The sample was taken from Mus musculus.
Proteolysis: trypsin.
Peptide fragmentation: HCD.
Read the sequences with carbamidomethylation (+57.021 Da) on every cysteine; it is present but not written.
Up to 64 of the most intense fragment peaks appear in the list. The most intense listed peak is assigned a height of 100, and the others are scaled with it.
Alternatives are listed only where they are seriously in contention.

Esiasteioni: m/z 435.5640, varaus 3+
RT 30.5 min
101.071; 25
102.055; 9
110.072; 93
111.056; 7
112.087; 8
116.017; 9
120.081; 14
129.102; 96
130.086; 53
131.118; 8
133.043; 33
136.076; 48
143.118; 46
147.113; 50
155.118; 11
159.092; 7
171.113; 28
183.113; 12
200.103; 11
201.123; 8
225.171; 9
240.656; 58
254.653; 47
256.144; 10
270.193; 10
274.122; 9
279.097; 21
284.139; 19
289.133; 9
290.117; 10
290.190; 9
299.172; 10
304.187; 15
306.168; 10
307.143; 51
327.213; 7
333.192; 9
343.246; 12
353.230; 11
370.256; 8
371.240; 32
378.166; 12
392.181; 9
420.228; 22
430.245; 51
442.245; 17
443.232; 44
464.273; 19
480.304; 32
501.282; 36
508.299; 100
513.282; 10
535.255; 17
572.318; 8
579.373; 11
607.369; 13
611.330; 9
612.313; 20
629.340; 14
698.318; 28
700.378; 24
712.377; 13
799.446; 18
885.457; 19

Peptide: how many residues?
Length: 10 residues.

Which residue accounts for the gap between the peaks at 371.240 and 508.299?
A residue mass of 137.059, that of histidine (H), matches the observed gap of 137.059.

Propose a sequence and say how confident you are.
{"RLTHVYDLCK": 0.99}

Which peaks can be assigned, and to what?
imm H	110.07
imm R-NH3	112.09
y1-H2O	129.10
y1-NH3	130.09
imm C(cam)	133.04
imm Y	136.08
y1	147.11
b4++	254.65
b2	270.19
int LC	274.12
int YD	279.10
y2-H2O	289.13
y2-NH3	290.12
b5++	304.19
y2	307.14
a3	343.25
b3-H2O	353.23
b3	371.24
int VYD	378.17
int YDL	392.18
y3	420.23
b7++	443.23
a4	480.30
b4	508.30
y4	535.26
a5	579.37
b5	607.37
y5	698.32
b7	885.46

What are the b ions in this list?
b2, b3, b4, b5 and b7.

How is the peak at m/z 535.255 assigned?
m/z 535.255 is labelled y4, which refers to the last 4 residues (DLCK), charge 1+.